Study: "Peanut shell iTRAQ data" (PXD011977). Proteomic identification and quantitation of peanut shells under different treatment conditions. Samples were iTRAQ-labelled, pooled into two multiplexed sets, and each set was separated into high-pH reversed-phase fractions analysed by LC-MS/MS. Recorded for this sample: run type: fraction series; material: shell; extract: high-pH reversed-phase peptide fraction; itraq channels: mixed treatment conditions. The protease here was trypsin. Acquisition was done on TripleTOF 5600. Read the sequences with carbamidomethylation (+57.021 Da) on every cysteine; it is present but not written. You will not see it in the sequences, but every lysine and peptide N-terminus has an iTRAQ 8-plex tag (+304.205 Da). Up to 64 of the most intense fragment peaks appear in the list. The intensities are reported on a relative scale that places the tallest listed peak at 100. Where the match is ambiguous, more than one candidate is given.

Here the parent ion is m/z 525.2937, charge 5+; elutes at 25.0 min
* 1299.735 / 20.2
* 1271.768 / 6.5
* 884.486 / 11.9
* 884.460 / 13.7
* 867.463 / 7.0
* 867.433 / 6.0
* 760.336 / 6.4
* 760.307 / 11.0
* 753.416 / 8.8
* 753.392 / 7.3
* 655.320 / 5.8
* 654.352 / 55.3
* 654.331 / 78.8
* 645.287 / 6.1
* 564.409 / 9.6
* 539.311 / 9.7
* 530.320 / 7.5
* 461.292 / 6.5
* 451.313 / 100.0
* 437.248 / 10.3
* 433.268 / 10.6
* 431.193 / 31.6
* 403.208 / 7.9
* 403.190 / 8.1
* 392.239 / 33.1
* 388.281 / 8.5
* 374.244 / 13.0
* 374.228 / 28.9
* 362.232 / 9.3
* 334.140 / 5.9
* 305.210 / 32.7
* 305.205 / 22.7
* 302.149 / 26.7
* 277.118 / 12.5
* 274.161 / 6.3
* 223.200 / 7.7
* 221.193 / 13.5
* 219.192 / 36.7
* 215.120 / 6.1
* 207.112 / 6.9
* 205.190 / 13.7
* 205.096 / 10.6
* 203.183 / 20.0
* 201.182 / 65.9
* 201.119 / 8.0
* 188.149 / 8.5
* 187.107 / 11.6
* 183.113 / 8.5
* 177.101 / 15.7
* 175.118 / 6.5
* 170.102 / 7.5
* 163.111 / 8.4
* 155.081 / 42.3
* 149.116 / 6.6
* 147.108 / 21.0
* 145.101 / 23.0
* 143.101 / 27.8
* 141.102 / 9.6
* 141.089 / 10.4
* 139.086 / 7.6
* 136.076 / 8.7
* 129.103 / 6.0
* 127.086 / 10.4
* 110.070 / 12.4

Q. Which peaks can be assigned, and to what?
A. 451.313 (y1 +K) | 564.409 (y2 +I) | 392.239 (b1 +S) | 539.311 (b2 +F) | 654.331 (b3 +D) | 753.416 (b4 +V) | 867.463 (b5 +N) | 1299.735 (b6 +K) | 302.149 (internal-PGF) | 645.287 (internal-PGFEVD) | 305.210 (intact tag)

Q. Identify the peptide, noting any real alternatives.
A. SFDVNKPGFEVDDIK (0.99)

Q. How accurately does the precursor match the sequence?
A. The calculated m/z is 525.2967, so the error is -5.6 ppm.

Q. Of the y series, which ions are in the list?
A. y1 and y2.

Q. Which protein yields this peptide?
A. protein-synthesizing GTPase (Ahy_A03g010985, A0A445DP66), residues 253 to 267.

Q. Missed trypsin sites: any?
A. There are none.